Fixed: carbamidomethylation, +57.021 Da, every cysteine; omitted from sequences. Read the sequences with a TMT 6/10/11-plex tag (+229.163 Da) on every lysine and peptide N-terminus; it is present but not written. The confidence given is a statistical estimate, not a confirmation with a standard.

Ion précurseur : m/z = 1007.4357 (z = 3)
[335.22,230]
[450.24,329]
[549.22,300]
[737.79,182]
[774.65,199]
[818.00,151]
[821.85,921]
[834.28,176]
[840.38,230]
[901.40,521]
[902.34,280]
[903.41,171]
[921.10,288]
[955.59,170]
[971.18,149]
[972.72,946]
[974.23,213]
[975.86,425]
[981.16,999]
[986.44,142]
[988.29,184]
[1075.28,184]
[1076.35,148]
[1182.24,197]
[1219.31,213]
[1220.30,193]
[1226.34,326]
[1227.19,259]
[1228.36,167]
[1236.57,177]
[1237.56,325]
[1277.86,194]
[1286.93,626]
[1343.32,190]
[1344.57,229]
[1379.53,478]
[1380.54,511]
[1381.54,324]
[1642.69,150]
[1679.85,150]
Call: VPTCTLSSGSCPAMCTCSN[Deamidated]GIVDCR (prob. 60%)
Neutral mass: 3019.285 Da
Peak labels: b6 or y15 2+ (901.40); b11 isotope (1380.54); b11 (1379.53); y3 (450.24); y4 (549.22); y8 (921.10); b14 2+ (840.38); y2 (335.22); b10 (1219.31); b13 2+ (774.65); y10 (1182.24); b10 isotope (1220.30); b23 2+ (1343.32); b8 (1075.28); b7 (988.29); b21 2+ (1236.57); y7 (834.28); b8 isotope (1076.35)

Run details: This sample is of Homo sapiens origin. Sample details: run type: fraction series; material: hiPSC-derived pancreatic endocrine cells and adult pancreatic islets (mixed in TMT pool); extract: basic pH reversed-phase peptide fraction. Digested with trypsin. The measurements used Orbitrap Fusion as the mass spectrometer and CID for fragmentation. Low-resolution MS/MS; allow 0.5 m/z on fragment masses.